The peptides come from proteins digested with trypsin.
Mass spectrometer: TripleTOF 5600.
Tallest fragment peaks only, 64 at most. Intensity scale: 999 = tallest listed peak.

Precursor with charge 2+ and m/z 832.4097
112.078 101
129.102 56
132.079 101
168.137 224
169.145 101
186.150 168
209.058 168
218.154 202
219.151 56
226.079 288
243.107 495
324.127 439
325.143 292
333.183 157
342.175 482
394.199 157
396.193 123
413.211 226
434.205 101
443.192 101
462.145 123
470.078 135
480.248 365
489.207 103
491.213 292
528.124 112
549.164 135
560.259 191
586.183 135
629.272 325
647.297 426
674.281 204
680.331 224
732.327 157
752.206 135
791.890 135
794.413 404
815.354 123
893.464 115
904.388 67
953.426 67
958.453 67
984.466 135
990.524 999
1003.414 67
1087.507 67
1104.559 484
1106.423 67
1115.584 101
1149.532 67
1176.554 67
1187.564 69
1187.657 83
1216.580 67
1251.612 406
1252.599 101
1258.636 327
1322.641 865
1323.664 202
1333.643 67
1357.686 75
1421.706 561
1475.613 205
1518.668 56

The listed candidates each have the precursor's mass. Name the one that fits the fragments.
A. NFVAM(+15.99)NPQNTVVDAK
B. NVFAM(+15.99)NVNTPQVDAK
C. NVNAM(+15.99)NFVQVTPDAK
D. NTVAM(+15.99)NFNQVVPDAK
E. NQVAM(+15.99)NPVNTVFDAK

E.

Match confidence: 99%
Peak assignments: 129.10 y1-H2O, 218.15 y2, 226.08 b2-NH3, 243.11 b2, 333.18 y3, 342.18 b3, 396.19 b4-NH3, 413.21 b4, 480.25 y4, 560.26 b5, 674.28 b6, 794.41 y7, 893.46 y8, 984.47 b9, 990.52 y9, 1104.56 y10, 1251.61 y11, 1258.64 y12-CH4SO, 1322.64 y12, 1421.71 y13